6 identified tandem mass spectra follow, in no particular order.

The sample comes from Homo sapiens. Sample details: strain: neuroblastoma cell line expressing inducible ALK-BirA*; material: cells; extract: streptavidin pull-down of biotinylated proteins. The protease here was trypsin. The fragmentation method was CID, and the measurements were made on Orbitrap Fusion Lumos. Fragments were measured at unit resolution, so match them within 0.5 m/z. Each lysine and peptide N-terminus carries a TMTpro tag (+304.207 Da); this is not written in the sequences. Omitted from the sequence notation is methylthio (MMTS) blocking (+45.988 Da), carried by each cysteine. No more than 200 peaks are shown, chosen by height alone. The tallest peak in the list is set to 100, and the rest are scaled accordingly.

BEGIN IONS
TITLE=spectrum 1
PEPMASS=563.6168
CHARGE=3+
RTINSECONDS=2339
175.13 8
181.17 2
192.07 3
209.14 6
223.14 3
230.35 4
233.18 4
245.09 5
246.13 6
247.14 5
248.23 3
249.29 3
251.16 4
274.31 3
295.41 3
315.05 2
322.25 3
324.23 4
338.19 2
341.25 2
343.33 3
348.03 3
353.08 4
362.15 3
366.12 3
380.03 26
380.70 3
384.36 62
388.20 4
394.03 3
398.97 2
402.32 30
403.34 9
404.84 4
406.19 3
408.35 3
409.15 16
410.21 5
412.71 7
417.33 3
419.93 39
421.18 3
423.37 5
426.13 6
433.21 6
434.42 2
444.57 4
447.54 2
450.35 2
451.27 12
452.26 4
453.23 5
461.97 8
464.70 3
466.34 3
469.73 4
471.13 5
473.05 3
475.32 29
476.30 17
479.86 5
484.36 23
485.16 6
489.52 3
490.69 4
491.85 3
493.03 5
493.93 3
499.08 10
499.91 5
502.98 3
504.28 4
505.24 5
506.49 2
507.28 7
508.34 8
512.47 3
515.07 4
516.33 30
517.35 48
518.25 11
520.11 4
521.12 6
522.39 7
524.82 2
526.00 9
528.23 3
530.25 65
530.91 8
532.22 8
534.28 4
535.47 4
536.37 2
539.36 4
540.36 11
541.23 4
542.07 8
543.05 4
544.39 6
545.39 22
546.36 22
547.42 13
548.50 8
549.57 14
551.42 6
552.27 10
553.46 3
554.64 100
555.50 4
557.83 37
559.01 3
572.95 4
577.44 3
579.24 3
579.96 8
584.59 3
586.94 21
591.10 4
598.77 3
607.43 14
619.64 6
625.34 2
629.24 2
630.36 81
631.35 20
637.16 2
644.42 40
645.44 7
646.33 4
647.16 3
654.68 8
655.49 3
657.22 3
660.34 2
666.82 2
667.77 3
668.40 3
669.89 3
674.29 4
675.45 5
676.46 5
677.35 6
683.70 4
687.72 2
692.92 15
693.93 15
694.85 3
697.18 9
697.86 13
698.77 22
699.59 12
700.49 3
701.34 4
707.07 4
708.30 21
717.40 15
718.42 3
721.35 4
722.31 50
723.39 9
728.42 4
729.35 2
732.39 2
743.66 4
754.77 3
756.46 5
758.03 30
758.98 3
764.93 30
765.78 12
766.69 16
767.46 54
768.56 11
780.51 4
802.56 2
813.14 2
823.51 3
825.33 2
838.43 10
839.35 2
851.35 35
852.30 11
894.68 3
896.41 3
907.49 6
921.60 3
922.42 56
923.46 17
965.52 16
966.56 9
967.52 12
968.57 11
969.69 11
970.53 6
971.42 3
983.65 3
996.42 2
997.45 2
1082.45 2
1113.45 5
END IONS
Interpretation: GNMDEAHIDQVR
Confidence in the match: confident, 99%
Other contenders: none close
Interpreted peaks:
175.13	y1
402.32	y3
517.35	y4
630.36	y5
767.46	y6
384.36	y6 2+
838.43	y7
419.93	y7 2+
967.52	y8
484.36	y8 2+
542.07	y9 2+
722.31	b4
851.35	b5
922.42	b6
530.25	b7 2+
586.94	b8 2+
644.42	b9 2+
708.30	b10 2+
758.03	b11 2+
607.43	y10 2+ or b3
557.83	precursor-H2O 3+
403.34	y3 isotope
518.25	y4 isotope
631.35	y5 isotope
723.39	b4 isotope
768.56	y6 isotope
839.35	y7 isotope
852.30	b5 isotope
923.46	b6 isotope

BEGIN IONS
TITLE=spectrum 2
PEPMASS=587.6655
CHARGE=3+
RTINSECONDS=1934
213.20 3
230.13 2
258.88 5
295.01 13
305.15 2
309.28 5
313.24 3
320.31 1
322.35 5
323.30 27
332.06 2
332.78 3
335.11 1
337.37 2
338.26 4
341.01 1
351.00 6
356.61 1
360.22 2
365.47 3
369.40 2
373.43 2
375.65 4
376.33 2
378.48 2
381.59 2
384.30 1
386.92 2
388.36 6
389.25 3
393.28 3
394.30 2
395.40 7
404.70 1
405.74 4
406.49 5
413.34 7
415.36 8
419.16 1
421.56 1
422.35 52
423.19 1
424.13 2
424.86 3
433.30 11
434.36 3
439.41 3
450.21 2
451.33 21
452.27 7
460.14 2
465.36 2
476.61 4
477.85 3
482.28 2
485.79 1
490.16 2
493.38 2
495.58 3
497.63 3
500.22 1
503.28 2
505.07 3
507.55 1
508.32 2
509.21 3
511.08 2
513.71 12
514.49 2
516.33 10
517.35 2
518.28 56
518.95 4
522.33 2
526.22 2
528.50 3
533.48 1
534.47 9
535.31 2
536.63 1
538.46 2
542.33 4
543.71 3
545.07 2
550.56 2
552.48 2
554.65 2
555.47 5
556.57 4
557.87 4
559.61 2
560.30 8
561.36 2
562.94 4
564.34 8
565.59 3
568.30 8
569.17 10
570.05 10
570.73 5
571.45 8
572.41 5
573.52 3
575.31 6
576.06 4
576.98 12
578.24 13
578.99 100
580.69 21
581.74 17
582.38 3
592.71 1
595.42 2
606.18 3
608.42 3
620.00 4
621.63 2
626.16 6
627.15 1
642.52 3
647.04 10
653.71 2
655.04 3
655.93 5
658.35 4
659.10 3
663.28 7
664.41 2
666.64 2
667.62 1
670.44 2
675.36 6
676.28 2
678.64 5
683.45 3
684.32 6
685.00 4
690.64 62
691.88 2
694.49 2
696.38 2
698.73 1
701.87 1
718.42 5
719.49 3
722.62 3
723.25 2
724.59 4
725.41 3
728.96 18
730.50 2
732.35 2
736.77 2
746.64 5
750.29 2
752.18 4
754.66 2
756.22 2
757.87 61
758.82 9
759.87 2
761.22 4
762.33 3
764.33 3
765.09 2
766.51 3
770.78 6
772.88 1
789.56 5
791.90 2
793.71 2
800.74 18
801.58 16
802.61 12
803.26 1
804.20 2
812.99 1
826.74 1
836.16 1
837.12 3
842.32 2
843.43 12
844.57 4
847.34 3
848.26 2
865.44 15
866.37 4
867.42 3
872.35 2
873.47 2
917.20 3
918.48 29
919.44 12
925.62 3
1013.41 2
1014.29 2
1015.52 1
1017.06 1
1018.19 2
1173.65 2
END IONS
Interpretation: TPSQAEPASHK
Confidence in the match: confident, 99%
Other contenders: none close
Interpreted peaks:
451.33	y1
295.01	y2 2+
675.36	y3
843.43	y5
422.35	y5 2+
503.28	b2
718.42	b4
918.48	b6
433.30	y1-H2O
647.04	b10-H2O 2+
578.24	b9-H2O 2+ or y8-NH3 2+
452.27	y1 isotope
676.28	y3 isotope
844.57	y5 isotope
919.44	b6 isotope

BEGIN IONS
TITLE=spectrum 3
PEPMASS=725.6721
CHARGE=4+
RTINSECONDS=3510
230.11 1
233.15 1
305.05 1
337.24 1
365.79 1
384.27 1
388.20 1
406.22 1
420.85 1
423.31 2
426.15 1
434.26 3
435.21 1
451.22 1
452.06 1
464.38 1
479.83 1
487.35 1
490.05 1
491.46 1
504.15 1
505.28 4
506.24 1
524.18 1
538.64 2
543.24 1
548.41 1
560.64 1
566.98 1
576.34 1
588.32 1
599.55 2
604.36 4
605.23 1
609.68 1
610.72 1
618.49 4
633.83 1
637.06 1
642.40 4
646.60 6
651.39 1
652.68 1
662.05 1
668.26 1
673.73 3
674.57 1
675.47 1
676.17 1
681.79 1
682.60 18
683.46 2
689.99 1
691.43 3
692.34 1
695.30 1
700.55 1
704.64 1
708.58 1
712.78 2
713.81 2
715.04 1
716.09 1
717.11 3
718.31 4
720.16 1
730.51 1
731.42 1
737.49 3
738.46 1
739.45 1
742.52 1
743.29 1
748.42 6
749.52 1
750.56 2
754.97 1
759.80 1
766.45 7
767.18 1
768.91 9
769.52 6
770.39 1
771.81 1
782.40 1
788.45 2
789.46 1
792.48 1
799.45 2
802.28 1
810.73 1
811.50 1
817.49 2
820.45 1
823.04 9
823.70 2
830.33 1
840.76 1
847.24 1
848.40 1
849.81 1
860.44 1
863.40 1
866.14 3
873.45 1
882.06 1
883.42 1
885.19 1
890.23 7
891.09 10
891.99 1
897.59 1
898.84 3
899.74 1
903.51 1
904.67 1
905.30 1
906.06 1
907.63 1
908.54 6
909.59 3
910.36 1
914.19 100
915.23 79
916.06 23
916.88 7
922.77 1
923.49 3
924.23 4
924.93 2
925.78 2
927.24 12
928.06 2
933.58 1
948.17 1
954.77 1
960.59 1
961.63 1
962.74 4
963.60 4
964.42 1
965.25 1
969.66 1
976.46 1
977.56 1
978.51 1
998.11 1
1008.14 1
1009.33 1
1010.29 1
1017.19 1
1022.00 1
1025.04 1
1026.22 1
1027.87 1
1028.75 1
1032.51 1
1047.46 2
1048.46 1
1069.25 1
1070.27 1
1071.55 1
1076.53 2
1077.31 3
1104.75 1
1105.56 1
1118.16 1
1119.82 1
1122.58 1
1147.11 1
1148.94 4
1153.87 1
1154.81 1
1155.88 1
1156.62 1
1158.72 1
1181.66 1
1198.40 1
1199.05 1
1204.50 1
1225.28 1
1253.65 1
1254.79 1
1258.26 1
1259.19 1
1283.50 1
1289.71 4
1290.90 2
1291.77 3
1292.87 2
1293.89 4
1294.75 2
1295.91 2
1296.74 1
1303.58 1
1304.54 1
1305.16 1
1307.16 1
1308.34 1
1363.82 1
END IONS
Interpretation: EAVSGPMAGKPFRPQSLSK
Confidence in the match: confident, 99%
Other contenders: none close
Interpreted peaks:
963.60	y6
682.60	y9 2+
898.84	y10 2+
927.24	y11 2+
962.74	y12 2+
1148.94	y16 2+
823.04	y18 3+
505.28	b2
604.36	b3
691.43	b4
748.42	b5
1047.46	b8
768.91	b10 2+
891.09	b12 2+
506.24	b2 isotope
605.23	b3 isotope
692.34	b4 isotope
749.52	b5 isotope
964.42	y6 isotope
1048.46	b8 isotope

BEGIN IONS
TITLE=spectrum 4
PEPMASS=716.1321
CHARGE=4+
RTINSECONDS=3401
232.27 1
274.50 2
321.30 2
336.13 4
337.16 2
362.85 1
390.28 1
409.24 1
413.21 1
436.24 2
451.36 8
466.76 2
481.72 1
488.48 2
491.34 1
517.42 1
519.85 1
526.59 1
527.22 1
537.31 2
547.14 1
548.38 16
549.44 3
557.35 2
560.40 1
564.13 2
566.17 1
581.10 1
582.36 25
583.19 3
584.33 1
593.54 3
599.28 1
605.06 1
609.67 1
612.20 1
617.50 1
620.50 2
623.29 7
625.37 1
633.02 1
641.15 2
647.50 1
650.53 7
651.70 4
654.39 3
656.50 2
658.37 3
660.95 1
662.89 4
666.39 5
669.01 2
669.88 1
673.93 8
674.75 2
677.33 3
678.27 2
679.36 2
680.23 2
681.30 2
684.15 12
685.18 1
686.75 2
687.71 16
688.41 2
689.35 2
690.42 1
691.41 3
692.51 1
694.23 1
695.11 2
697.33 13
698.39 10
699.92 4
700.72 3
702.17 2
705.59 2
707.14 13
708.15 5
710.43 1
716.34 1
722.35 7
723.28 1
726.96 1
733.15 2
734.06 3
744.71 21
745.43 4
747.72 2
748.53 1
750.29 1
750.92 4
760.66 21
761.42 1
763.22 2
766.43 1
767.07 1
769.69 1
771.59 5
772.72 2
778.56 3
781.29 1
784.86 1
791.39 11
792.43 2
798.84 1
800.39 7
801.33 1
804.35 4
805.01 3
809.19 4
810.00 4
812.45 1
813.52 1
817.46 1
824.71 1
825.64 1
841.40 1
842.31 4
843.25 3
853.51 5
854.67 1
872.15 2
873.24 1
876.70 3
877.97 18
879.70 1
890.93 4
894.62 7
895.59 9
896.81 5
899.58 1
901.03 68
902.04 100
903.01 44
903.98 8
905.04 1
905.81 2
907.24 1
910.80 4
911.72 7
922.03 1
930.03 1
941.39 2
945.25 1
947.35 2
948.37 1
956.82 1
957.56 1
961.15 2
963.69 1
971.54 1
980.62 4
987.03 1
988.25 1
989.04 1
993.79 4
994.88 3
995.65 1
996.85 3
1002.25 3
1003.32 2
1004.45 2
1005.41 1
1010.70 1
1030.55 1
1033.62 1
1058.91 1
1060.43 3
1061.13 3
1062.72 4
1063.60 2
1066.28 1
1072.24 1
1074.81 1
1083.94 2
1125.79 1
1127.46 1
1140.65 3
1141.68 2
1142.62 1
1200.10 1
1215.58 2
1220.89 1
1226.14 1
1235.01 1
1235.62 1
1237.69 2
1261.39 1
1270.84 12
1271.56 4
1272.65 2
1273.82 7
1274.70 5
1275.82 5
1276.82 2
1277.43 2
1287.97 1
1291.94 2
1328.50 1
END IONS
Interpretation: MQCEVKDEKDDMK
Confidence in the match: confident, 99%
Other contenders: none close
Interpreted peaks:
451.36	y1
582.36	y2
697.33	y3
436.24	b1
842.31	b4
684.15	b9 3+
687.71	y6 2+ or b6 2+
744.71	y7 2+ or b7 2+
583.19	y2 isotope
843.25	b4 isotope

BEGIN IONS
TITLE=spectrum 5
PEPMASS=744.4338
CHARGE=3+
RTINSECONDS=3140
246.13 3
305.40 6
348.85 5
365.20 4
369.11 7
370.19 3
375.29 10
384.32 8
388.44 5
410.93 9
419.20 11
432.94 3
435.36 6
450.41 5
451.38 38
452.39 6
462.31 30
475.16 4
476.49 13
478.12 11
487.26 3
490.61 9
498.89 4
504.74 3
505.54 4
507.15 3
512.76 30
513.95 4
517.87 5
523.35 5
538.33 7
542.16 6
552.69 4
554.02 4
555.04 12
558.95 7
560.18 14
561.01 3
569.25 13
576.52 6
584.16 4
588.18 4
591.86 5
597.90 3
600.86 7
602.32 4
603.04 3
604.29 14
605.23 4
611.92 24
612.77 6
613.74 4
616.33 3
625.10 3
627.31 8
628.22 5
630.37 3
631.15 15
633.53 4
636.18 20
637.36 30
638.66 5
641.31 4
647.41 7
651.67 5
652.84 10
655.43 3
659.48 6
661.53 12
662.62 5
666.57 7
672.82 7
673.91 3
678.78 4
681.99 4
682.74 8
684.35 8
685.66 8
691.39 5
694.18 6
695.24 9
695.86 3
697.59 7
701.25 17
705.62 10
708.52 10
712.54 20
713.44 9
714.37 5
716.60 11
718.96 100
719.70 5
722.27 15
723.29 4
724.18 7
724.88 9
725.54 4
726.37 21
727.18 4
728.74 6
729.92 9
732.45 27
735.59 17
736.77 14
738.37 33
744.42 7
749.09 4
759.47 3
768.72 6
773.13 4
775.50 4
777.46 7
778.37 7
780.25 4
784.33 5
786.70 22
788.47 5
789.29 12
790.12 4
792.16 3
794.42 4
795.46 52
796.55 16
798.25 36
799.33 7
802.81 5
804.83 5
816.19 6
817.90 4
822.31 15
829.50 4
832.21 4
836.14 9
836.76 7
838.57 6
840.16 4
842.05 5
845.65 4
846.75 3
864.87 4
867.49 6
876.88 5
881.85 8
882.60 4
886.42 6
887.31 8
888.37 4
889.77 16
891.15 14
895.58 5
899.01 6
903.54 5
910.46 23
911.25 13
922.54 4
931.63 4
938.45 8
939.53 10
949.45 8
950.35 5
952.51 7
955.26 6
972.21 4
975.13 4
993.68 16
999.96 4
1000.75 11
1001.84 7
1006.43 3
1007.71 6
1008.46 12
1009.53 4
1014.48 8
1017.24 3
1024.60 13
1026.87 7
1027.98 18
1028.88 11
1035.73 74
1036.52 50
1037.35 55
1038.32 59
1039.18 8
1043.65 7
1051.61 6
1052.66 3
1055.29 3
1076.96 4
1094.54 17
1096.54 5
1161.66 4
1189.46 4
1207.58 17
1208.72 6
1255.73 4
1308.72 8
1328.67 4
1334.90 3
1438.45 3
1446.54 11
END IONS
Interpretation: KGETPTVDGTWK
Confidence in the match: confident, 99%
Other contenders: none close
Interpreted peaks:
451.38	y1
637.36	y2
738.37	y3
795.46	y4
910.46	y5
1207.58	y8
604.29	y8 2+
1308.72	y9
794.42	b2
462.31	b3 2+
1024.60	b4
512.76	b4 2+
611.92	b6 2+
661.53	b7 2+
718.96	b8 2+
798.25	b10 2+
891.15	b11 2+
895.58	a3
452.39	y1 isotope
796.55	y4 isotope
1208.72	y8 isotope

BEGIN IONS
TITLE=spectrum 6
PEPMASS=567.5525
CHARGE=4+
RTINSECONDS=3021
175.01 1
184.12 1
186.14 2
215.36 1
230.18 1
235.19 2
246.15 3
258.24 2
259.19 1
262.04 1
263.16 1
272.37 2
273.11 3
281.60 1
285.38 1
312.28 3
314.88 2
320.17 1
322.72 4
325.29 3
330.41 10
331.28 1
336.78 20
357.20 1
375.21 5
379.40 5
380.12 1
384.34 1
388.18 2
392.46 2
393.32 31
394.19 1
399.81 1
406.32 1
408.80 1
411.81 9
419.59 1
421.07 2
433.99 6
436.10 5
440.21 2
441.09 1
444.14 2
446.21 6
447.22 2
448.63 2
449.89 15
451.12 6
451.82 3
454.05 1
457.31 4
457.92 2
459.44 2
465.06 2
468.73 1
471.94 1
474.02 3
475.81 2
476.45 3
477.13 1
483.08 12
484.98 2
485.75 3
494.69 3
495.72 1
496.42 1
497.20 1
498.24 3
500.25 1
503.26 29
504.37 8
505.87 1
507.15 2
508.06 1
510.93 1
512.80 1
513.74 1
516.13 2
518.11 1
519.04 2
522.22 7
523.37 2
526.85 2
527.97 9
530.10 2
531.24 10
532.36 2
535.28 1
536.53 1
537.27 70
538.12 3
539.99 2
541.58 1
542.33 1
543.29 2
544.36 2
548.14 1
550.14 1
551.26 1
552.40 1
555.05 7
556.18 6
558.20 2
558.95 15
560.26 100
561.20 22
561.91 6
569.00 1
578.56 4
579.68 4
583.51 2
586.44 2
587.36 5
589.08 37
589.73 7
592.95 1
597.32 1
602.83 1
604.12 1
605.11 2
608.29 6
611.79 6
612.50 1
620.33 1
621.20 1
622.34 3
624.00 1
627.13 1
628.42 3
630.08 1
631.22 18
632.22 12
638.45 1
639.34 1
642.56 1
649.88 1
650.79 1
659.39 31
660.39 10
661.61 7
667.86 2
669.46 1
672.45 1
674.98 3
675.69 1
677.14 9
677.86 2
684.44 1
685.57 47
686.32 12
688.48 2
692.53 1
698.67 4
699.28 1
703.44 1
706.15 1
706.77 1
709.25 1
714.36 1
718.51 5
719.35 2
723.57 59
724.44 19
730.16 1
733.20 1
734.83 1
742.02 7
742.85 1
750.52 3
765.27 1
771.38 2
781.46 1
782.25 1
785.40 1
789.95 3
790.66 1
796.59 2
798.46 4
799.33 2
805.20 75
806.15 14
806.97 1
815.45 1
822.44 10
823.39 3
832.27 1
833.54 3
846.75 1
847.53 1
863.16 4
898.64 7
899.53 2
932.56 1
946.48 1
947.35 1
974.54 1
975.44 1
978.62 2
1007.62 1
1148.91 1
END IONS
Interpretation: THEIIPINVNNNYEHR
Confidence in the match: confident, 99%
Other contenders: none close
Interpreted peaks:
312.28	y2
685.57	y11 2+
742.02	y12 2+
798.46	y13 2+
863.16	y14 2+
543.29	b2
336.78	b3 2+
393.32	b4 2+
898.64	b5
449.89	b5 2+
899.53	b5 isotope